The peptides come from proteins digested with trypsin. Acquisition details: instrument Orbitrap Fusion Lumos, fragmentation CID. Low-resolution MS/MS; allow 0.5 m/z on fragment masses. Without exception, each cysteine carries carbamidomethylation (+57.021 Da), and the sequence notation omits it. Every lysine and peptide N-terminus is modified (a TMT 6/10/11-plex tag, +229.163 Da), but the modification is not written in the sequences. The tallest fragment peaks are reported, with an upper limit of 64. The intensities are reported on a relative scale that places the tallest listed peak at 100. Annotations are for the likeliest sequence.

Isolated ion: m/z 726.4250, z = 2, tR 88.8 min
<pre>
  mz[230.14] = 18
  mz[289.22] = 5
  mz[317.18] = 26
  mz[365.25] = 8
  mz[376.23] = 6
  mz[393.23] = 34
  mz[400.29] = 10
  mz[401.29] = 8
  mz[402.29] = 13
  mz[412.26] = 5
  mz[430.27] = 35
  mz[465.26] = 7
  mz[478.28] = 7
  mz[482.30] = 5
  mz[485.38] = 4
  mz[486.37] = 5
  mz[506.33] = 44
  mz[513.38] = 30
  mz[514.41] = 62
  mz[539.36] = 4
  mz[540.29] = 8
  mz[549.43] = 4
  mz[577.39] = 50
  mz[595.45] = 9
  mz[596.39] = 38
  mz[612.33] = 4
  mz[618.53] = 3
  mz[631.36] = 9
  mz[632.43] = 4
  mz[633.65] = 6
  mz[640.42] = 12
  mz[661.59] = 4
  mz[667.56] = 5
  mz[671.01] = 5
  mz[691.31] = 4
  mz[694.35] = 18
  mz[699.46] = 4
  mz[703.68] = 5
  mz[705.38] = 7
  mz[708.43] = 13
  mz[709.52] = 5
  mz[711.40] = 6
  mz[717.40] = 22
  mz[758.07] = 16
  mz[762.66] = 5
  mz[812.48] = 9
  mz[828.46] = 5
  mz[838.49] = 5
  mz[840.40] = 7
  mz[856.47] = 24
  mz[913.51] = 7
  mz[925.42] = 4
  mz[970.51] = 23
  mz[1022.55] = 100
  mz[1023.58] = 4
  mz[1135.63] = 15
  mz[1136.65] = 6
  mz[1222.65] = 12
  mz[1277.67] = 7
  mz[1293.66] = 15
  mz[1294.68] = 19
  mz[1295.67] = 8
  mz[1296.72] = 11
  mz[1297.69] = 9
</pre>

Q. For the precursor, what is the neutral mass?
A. 1450.835 Da; that is (m/z − 1.00728) times 2.

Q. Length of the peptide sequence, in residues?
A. Length: 12 residues.

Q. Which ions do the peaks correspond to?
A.
- 482.30: y4
- 539.36: y5 +G
- 596.39: y6 +G
- 812.48: y8 +SE
- 925.42: y9 +L
- 1022.55: y10 +P
- 1135.63: y11 +L
- 317.18: b1 +S
- 430.27: b2 +L
- 640.42: b4 +PL
- 856.47: b6 +SE
- 913.51: b7 +G
- 970.51: b8 +G
- 1277.67: b11 +PPL
- 465.26: y4-NH3
- 708.43: y7-NH3
- 412.26: b2-H2O
- 838.49: b6-H2O
- 289.22: a1
- 402.29: a2
- 612.33: a4
- 699.46: a5
- 828.46: a6
- 717.40: parent-H2O++
- 1023.58: y10 iso1

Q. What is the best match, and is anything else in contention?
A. SLPLSEGGPPLR - very high, 99%

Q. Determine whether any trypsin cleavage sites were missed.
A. No.